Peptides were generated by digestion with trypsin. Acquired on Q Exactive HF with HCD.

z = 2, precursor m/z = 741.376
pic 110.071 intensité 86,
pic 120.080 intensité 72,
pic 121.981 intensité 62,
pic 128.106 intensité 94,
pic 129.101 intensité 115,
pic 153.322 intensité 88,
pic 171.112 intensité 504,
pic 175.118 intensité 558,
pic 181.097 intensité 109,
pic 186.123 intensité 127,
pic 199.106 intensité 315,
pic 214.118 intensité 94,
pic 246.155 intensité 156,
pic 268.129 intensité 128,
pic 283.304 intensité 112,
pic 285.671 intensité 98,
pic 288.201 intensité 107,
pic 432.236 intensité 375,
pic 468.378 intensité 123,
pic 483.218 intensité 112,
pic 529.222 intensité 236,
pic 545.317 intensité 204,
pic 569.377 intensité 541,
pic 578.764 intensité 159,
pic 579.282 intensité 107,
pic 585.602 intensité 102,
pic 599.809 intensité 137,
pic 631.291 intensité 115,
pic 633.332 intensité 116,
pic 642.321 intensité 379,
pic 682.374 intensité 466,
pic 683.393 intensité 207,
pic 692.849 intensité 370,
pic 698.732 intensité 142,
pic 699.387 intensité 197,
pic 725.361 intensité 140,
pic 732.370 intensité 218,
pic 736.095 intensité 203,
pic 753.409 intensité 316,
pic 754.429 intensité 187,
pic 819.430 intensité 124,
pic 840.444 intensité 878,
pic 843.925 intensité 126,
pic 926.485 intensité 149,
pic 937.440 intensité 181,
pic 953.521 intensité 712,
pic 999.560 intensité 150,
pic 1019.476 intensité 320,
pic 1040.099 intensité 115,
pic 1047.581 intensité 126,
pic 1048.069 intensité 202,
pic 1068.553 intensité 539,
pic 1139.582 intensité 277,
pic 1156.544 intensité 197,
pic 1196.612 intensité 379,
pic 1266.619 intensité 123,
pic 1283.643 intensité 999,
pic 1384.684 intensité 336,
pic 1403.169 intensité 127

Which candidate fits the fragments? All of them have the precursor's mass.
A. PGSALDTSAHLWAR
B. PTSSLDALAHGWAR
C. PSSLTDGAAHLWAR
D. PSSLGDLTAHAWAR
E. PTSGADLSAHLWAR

Result: E, PTSGADLSAHLWAR.

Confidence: 0.99
Annotated peaks:
m/z 1283.643: y_12
m/z 840.444: y_7
m/z 953.521: y_8
m/z 175.118: y_1
m/z 1068.553: y_9
m/z 171.112: a_2
m/z 682.374: y_5
m/z 642.321: y_12^2
m/z 1196.612: y_11
m/z 432.236: y_3
m/z 692.849: y_13^2
m/z 1384.684: y_13
m/z 753.409: y_6
m/z 199.106: b_2
m/z 1139.582: y_10
m/z 529.222: b_6
m/z 732.370: p-18^2
m/z 545.317: y_4
m/z 937.440: b_10
m/z 246.155: y_2
m/z 268.129: b_3-18
m/z 1266.619: y_12-17
m/z 181.097: b_2-18
m/z 110.071: imm(H)